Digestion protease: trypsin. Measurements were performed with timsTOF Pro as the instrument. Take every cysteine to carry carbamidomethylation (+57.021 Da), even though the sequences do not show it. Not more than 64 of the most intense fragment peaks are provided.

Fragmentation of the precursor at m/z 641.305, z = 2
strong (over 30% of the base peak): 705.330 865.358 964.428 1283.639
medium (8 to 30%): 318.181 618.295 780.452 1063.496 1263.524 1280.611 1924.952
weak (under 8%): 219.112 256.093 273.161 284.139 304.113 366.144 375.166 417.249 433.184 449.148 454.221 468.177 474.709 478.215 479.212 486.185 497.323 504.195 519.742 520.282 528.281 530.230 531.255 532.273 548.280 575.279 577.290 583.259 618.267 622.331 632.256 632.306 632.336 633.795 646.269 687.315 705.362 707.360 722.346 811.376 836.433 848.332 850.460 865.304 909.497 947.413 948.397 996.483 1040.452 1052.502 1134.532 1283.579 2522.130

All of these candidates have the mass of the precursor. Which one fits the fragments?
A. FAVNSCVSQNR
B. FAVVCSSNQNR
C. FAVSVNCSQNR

B
b and y ions matched in the spectrum: 5 for A, 10 for B and 5 for C.

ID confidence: 99%
Peak assignments: y5 618.295, y6 +S 705.330, y7 +C 865.358, y7++ 433.184, y8 +V 964.428, y9 +V 1063.496, y10 +A 1134.532, b2 +FA 219.112, b3 +V 318.181, b4 +V 417.249, y6-H2O 687.315, y7-NH3 848.332, y8-NH3 947.413, precursor-H2O++ 632.306, int(CSSN) 449.148